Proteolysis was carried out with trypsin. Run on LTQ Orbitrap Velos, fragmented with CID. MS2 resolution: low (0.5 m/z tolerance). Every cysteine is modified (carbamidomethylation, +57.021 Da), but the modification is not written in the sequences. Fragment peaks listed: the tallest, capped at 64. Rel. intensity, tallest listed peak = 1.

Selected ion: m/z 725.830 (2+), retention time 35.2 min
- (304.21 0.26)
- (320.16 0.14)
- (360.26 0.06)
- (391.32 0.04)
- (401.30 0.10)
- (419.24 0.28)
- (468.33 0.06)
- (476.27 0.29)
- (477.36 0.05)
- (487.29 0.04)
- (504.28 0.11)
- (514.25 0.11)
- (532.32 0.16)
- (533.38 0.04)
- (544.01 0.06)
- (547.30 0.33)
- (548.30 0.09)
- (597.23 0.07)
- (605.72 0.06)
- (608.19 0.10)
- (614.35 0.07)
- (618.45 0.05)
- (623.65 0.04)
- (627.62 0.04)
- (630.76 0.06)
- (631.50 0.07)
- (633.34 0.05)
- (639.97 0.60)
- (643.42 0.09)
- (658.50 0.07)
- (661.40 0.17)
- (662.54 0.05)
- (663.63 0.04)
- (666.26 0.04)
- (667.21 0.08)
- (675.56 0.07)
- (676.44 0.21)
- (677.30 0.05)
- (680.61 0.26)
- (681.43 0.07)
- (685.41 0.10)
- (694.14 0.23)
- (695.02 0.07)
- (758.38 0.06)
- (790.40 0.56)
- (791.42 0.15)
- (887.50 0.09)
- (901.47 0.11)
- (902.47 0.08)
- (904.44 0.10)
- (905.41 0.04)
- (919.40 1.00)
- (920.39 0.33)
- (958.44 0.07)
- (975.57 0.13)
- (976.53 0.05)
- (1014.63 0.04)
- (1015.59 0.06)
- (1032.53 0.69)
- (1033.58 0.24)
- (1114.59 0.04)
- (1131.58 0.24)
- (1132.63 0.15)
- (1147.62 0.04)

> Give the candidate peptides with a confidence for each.
TAM[Oxidation]VIENEAGDER
Confidence: confident

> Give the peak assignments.
y2 (304.21), b3 (320.16), a4 (391.32), b4-H2O or y3-H2O (401.30), y3 or b4 (419.24), y4 (476.27), y4 M+1 (477.36), a5 (504.28), b5-H2O (514.25), b5 (532.32), b5 M+1 (533.38), y5 (547.30), y5 M+1 (548.30), a6 (633.34), y11^2+ (639.97), b6-H2O (643.42), b6 (661.40), b6 M+1 (662.54), y6 (676.44), y6 M+1 (677.30), b7-NH3 (758.38), y7 (790.40), y7 M+1 (791.42), b8-NH3 (887.50), y8-H2O (901.47), b8 (904.44), b8 M+1 (905.41), y8 (919.40), y8 M+1 (920.39), b9-NH3 (958.44), b9 (975.57), b9 M+1 (976.53), y9 (1032.53), y9 M+1 (1033.58), y10-NH3 (1114.59), y10 (1131.58), y10 M+1 (1132.63), b11 (1147.62)